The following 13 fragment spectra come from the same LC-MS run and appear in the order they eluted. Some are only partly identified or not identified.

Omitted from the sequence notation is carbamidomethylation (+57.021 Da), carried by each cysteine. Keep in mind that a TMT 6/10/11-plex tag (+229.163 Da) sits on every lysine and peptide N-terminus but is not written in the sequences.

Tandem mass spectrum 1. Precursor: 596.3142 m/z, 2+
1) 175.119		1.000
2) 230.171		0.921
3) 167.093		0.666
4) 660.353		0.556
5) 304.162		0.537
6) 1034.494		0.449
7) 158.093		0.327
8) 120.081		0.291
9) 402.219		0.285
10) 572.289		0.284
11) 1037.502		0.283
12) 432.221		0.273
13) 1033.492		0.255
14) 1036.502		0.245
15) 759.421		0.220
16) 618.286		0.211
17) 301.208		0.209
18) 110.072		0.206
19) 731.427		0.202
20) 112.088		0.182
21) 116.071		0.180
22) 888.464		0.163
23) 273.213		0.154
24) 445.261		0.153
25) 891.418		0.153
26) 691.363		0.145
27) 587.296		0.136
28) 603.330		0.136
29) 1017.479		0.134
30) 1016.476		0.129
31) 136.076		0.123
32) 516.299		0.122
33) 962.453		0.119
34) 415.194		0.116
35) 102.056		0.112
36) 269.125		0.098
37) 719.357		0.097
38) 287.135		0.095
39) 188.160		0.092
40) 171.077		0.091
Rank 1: AGSASGVEER - 99%
Mods: only the fixed ones; Molecular formula: C45[13C]4H83N14[15N]O19; Precursor mass error: +3.7 ppm; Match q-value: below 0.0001
Fragment matches: 175.12 y1 +R, 304.16 y2 +E, 891.42 y9, 301.21 b1 +A, 445.26 b3 +GS, 516.30 b4 +A, 603.33 b5 +S, 660.35 b6 +G, 759.42 b7 +V, 888.46 b8 +E, 158.09 y1-NH3, 287.14 y2-NH3, 415.19 y3-H2O, 273.21 a1, 731.43 a7, 102.06 Imm-E, 112.09 Imm-R-NH3, 230.17 whole tag

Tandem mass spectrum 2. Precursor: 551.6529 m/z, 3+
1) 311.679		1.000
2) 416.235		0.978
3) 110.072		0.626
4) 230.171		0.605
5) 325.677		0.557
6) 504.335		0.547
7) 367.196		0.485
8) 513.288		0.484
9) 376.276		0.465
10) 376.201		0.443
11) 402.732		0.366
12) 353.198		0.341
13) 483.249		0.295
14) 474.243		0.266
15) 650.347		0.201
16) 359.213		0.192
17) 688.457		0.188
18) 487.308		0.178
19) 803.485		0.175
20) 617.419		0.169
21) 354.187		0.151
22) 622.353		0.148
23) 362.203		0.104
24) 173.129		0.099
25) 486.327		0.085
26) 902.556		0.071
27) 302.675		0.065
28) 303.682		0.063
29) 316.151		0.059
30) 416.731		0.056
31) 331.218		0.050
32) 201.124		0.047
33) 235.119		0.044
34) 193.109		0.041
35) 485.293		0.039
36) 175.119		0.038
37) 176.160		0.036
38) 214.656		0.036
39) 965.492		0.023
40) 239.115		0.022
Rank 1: EGPHTVDAIQK - 99%
Mods: only the fixed ones; Molecular formula: C67[13C]8H123N17[15N]2O22; Precursor mass error: +4.2 ppm; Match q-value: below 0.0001
Fragment matches: 376.28 y1 +K, 504.34 y2 +Q, 617.42 y3 +I, 688.46 y4 +A, 803.49 y5 +D, 902.56 y6 +V, 359.21 b1 +E, 416.24 b2 +G, 513.29 b3 +P, 650.35 b4 +H, 325.68 b4(2+), 376.20 b5(2+) +T, 965.49 b7 +VD, 483.25 b7(2+), 486.33 y2-H2O, 487.31 y2-NH3, 367.20 b5-H2O(2+), 416.73 b6-H2O(2+), 474.24 b7-H2O(2+), 331.22 a1, 485.29 a3, 622.35 a4, 173.13 int TV-CO, 201.12 int TV, 235.12 int PH, 239.12 int HT, 316.15 int TVD, 110.07 Imm-H, 230.17 whole tag

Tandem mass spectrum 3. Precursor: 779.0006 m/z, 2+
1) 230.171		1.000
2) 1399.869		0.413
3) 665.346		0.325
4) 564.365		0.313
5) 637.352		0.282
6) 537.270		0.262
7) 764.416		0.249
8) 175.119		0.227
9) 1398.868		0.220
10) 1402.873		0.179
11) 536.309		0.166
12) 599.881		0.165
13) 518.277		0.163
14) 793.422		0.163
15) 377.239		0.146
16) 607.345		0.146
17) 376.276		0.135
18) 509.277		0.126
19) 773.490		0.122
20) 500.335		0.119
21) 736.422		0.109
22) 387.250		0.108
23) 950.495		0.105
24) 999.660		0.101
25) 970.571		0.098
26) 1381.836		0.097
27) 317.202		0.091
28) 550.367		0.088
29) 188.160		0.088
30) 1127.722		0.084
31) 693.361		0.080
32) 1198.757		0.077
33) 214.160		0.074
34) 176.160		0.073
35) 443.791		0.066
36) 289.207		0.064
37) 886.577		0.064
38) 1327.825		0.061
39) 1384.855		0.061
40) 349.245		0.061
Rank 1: KGELLQALAR - 99%
Mods: only the fixed ones; Molecular formula: C64[13C]8H127N17[15N]2O18; Precursor mass error: +3.3 ppm; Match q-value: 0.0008
Fragment matches: 175.12 y1 +R, 970.57 y9, 773.49 b3 +KGE, 886.58 b4 +L, 999.66 b5 +L, 500.34 b5(2+), 1127.72 b6 +Q, 564.37 b6(2+), 1198.76 b7 +A, 599.88 b7(2+), 230.17 whole tag

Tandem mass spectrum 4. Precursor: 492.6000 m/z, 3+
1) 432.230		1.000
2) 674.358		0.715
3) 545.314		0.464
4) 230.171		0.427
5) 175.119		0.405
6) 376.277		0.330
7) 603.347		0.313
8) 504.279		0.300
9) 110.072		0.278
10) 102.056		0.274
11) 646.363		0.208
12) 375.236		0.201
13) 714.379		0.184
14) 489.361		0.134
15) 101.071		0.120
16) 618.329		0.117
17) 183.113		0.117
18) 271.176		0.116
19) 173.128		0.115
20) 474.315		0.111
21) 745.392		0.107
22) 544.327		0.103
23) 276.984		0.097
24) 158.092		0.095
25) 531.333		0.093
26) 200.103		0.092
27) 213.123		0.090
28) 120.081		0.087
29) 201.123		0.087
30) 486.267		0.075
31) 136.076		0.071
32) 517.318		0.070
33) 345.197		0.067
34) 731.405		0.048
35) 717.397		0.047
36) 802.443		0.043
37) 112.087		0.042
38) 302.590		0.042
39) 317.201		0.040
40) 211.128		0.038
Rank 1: SDLEAQVESLR - 90%
Mods: only the fixed ones; Molecular formula: C59[13C]4H107N16[15N]O23; Precursor mass error: -3.3 ppm; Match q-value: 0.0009
Fragment matches: 175.12 y1 +R, 375.24 y3 +SL, 504.28 y4 +E, 603.35 y5 +V, 731.41 y6 +Q, 802.44 y7 +A, 317.20 b1 +S, 432.23 b2 +D, 545.31 b3 +L, 674.36 b4 +E, 745.39 b5 +A, 158.09 y1-NH3, 271.18 y2-NH3, 486.27 y4-H2O, 714.38 y6-NH3, 517.32 a3, 646.36 a4, 717.40 a5, 173.13 int SL-CO, 183.11 int SL-H2O, 200.10 int AQ, 201.12 int SL, 101.07 Imm-Q, 102.06 Imm-E, 112.09 Imm-R-NH3, 230.17 whole tag

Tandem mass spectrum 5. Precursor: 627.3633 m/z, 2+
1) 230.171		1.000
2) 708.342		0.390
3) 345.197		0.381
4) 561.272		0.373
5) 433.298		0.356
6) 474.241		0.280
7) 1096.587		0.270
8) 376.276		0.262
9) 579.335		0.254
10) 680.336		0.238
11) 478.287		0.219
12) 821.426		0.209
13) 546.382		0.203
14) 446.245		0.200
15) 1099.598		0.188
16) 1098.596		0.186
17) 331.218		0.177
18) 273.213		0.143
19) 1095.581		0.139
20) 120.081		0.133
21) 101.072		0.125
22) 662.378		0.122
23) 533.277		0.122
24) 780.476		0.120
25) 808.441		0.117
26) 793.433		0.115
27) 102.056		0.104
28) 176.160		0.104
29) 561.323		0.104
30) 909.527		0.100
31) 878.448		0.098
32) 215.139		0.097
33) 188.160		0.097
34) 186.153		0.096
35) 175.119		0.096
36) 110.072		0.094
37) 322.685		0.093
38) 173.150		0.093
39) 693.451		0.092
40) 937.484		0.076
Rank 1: DESFLGK - 99%
Mods: only the fixed ones; Molecular formula: C51[13C]8H94N10[15N]2O17; Precursor mass error: +4.1 ppm; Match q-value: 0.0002
Fragment matches: 376.28 y1 +K, 433.30 y2 +G, 546.38 y3 +L, 693.45 y4 +F, 780.48 y5 +S, 909.53 y6 +E, 345.20 b1 +D, 474.24 b2 +E, 561.27 b3 +S, 708.34 b4 +F, 821.43 b5 +L, 878.45 b6 +G, 446.25 a2, 533.28 a3, 793.43 a5, 102.06 Imm-E, 120.08 Imm-F, 230.17 whole tag

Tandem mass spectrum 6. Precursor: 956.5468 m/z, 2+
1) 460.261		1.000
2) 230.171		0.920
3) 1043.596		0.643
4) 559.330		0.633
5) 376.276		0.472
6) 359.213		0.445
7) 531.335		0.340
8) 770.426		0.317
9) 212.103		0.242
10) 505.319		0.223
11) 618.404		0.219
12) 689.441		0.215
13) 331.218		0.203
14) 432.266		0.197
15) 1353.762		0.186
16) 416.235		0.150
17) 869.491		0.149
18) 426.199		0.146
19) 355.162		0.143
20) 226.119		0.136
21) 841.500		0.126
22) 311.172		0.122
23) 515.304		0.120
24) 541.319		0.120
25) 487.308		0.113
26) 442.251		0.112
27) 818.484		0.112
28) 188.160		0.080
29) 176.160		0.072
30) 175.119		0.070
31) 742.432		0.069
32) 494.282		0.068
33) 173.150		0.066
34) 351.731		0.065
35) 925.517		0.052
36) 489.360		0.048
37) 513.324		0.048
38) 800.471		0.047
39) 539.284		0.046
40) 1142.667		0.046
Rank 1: ETVPNVPQEALEK - 99%
Mods: only the fixed ones; Molecular formula: C79[13C]8H144N18[15N]2O27; Precursor mass error: +3.7 ppm; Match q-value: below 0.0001
Fragment matches: 376.28 y1 +K, 505.32 y2 +E, 618.40 y3 +L, 689.44 y4 +A, 818.48 y5 +E, 1043.60 y7 +PQ, 1142.67 y8 +V, 1353.76 y10 +PN, 359.21 b1 +E, 460.26 b2 +T, 559.33 b3 +V, 770.43 b5 +PN, 869.49 b6 +V, 487.31 y2-H2O, 800.47 y5-H2O, 442.25 b2-H2O, 541.32 b3-H2O, 331.22 a1, 432.27 a2, 531.34 a3, 742.43 a5, 841.50 a6, 212.10 int PN, 226.12 int PQ, 311.17 int VPN, 355.16 int PQE, 426.20 int PQEA, 539.28 int PQEAL, 230.17 whole tag

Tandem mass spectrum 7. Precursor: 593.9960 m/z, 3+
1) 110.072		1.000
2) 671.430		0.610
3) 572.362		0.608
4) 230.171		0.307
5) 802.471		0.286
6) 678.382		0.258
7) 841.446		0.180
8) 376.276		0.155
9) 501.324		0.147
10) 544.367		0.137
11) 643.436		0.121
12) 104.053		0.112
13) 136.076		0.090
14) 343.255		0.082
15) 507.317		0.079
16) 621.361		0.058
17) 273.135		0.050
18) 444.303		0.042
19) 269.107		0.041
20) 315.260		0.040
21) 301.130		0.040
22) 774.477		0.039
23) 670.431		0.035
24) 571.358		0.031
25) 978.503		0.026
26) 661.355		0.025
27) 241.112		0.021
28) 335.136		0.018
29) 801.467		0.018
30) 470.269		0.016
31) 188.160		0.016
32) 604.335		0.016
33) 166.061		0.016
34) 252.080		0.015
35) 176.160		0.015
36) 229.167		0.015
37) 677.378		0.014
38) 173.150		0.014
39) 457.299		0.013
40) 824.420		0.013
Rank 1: LTGAVMHYGNMK - 99%
Mods: only the fixed ones; Molecular formula: C73[13C]8H132N18[15N]2O20S2; Precursor mass error: +4.7 ppm; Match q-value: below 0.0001
Fragment matches: 376.28 y1 +K, 507.32 y2 +M, 621.36 y3 +N, 678.38 y4 +G, 841.45 y5 +Y, 978.50 y6 +H, 343.26 b1 +L, 444.30 b2 +T, 501.32 b3 +G, 572.36 b4 +A, 671.43 b5 +V, 802.47 b6 +M, 470.27 b7(2+) +H, 604.34 y3-NH3, 661.36 y4-NH3, 824.42 y5-NH3, 315.26 a1, 544.37 a4, 643.44 a5, 774.48 a6, 241.11 int MH-CO, 269.11 int MH, 273.14 int HY-CO, 301.13 int HY, 335.14 int YGN, 104.05 Imm-M, 110.07 Imm-H, 136.08 Imm-Y, 230.17 whole tag

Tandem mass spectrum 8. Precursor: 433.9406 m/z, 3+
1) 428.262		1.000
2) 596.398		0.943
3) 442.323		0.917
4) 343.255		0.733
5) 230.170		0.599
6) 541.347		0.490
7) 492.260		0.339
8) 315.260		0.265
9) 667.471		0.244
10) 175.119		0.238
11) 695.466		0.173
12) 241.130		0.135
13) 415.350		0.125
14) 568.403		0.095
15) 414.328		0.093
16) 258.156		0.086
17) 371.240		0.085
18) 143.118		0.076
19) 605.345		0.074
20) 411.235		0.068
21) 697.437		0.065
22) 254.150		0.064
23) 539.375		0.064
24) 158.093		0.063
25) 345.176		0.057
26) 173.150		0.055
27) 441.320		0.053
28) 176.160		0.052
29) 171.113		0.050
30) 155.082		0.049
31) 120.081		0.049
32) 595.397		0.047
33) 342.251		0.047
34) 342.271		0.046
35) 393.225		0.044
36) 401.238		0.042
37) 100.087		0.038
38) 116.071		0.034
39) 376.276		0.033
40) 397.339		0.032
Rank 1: IVPGVIGLM[+15.9949]R - 99%
Mods: oxidation on M9; Molecular formula: C56[13C]4H107N14[15N]O14S; Precursor mass error: +4.0 ppm; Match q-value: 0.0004
Fragment matches: 175.12 y1 +R, 492.26 y4 +GLM[+15.9949], 605.35 y5 +I, 343.26 b1 +I, 442.32 b2 +V, 539.38 b3 +P, 596.40 b4 +G, 695.47 b5 +V, 158.09 y1-NH3, 258.16 y2-CH4SO, 371.24 y3-CH4SO, 541.35 y5-CH4SO, 697.44 y7-CH4SO, 315.26 a1, 414.33 a2, 568.40 a4, 667.47 a5, 428.26 precursor-NH3(3+), 143.12 int IG-CO, 155.08 int PG, 171.11 int IG, 254.15 int VPG, 230.17 whole tag

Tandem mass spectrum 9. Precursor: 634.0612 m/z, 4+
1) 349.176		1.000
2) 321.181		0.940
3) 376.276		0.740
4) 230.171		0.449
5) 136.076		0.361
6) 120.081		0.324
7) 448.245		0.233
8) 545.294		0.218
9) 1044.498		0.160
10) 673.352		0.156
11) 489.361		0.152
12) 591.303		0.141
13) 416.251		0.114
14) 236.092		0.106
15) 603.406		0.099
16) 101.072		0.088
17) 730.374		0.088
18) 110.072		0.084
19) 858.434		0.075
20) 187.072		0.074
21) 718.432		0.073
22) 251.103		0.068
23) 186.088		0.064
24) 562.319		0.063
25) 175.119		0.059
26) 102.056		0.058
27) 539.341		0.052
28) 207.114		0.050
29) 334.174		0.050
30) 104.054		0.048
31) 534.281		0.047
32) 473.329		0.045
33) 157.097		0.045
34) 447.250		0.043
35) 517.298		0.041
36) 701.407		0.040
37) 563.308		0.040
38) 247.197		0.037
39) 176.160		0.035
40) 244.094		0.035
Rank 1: WEQGQADYMGADSFDNIK - 99%
Mods: only the fixed ones; Molecular formula: C106[13C]8H167N25[15N]2O36S; Precursor mass error: +6.3 ppm; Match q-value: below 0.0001
Fragment matches: 376.28 y1 +K, 489.36 y2 +I, 603.41 y3 +N, 718.43 y4 +D, 534.28 y7(2+) +DSF, 416.25 b1 +W, 545.29 b2 +E, 673.35 b3 +Q, 730.37 b4 +G, 858.43 b5 +Q, 1044.50 b7 +AD, 701.41 y4-NH3, 517.30 a2, 186.09 int QG, 187.07 int AD, 244.09 int GAD, 101.07 Imm-Q, 102.06 Imm-E, 104.05 Imm-M, 120.08 Imm-F, 136.08 Imm-Y, 230.17 whole tag

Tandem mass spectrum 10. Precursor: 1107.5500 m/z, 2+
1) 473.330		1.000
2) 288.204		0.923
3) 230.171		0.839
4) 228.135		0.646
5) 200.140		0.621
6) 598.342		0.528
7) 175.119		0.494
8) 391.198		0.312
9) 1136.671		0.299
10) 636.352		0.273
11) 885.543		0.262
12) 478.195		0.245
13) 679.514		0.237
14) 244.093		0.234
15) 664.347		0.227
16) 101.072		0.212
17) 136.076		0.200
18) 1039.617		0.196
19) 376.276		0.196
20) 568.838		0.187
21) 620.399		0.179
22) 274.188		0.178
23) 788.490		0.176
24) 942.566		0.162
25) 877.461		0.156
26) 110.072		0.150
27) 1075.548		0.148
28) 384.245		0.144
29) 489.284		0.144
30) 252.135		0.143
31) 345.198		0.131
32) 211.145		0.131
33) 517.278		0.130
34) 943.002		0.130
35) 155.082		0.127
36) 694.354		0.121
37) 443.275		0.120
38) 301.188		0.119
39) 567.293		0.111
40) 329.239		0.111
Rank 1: M[+15.9949]AVDISESEAIESGFDIR - 60%; else anything else - 40%
Fragment matches: 175.12 y1 +R, 288.20 y2 +I, 694.35 y6, 384.25 b2-CH4SO, 598.34 b4-CH4SO, 1075.55 precursor-CH4SO(2+), 230.17 whole tag

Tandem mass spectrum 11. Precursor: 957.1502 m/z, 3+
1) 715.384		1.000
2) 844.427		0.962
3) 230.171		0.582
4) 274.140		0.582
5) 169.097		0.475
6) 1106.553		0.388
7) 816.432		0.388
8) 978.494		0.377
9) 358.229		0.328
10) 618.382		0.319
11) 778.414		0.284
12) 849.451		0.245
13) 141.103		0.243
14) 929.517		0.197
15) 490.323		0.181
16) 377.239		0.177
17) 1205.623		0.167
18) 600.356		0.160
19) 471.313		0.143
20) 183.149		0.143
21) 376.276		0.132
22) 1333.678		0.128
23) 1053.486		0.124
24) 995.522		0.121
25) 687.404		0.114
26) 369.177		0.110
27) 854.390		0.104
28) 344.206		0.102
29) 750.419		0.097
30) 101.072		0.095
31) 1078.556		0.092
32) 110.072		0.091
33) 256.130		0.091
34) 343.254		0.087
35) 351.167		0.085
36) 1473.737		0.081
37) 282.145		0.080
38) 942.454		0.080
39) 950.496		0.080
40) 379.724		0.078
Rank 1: FLQCAEQVQPPSSPTTGEAQPLPAS - 90%
Mods: only the fixed ones; Molecular formula: C122[13C]4H198N31[15N]O42S; Precursor mass error: +4.2 ppm; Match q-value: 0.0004
Fragment matches: 274.14 y3 +PAS, 377.24 b1 +F, 490.32 b2 +L, 618.38 b3 +Q, 778.41 b4 +C, 849.45 b5 +A, 978.49 b6 +E, 1106.55 b7 +Q, 1205.62 b8 +V, 1333.68 b9 +Q, 256.13 y3-H2O, 750.42 a4, 950.50 a6, 1078.56 a7, 282.15 int PPS, 369.18 int PPSS, 101.07 Imm-Q, 230.17 whole tag

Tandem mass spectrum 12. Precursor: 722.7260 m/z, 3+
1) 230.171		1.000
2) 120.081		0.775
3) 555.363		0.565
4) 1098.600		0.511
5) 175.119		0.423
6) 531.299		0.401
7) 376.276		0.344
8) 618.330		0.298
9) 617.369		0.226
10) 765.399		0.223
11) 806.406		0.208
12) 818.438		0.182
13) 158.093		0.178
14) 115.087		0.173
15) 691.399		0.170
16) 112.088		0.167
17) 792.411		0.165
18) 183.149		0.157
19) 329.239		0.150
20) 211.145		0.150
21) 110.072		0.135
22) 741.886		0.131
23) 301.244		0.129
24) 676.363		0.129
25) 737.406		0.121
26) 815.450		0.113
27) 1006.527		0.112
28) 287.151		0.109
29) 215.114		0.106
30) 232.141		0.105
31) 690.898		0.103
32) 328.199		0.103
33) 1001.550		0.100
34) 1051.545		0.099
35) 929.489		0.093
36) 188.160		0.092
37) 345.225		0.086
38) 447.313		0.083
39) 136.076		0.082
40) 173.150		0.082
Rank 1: VSDSFFRPSVMEPILGR - 99%
Mods: only the fixed ones; Molecular formula: C95[13C]4H157N24[15N]O27S; Precursor mass error: +2.6 ppm; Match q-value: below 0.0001
Fragment matches: 175.12 y1 +R, 232.14 y2 +G, 345.23 y3 +L, 555.36 y5 +PI, 815.45 y7 +ME, 1001.55 y9 +SV, 1098.60 y10 +P, 818.44 y14(2+), 329.24 b1 +V, 531.30 b3 +SD, 618.33 b4 +S, 765.40 b5 +F, 676.36 b10(2+), 741.89 b11(2+) +M, 806.41 b12(2+) +E, 158.09 y1-NH3, 215.11 y2-NH3, 328.20 y3-NH3, 1051.55 b7-NH3, 301.24 a1, 737.41 a5, 183.15 int PI-CO, 211.15 int PI, 112.09 Imm-R-NH3, 120.08 Imm-F, 230.17 whole tag

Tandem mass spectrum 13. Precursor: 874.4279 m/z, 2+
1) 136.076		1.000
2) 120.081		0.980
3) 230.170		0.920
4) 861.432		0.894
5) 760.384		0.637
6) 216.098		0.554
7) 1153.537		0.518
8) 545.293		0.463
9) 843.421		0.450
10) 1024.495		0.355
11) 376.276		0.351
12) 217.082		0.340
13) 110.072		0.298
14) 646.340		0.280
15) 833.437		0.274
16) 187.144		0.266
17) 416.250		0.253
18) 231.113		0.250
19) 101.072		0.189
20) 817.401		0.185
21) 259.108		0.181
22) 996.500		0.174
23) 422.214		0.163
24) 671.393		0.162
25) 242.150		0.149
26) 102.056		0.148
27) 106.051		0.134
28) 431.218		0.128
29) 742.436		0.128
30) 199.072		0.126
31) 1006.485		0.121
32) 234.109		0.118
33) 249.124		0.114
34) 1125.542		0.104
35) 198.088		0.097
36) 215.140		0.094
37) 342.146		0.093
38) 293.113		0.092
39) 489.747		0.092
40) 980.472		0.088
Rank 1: WETNTYEFTLQS - 99%
Mods: only the fixed ones; Molecular formula: C77[13C]4H115N16[15N]O26; Precursor mass error: +6.2 ppm; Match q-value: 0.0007
Fragment matches: 106.05 y1 +S, 234.11 y2 +Q, 416.25 b1 +W, 545.29 b2 +E, 646.34 b3 +T, 760.38 b4 +N, 861.43 b5 +T, 1024.50 b6 +Y, 1153.54 b7 +E, 216.10 y2-H2O, 217.08 y2-NH3, 431.22 y4-NH3, 843.42 b5-H2O, 1006.49 b6-H2O, 833.44 a5, 996.50 a6, 1125.54 a7, 187.14 int TL-CO, 215.14 int TL, 231.11 int FT-H2O, 242.15 int LQ, 249.12 int FT, 293.11 int YE, 101.07 Imm-Q, 102.06 Imm-E, 120.08 Imm-F, 136.08 Imm-Y, 230.17 whole tag

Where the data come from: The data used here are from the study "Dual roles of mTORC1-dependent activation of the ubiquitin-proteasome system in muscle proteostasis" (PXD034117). Derived from Mus musculus. Sample conditions: material: skeletal muscle. Digested with trypsin. Spectrometer: Q Exactive HF.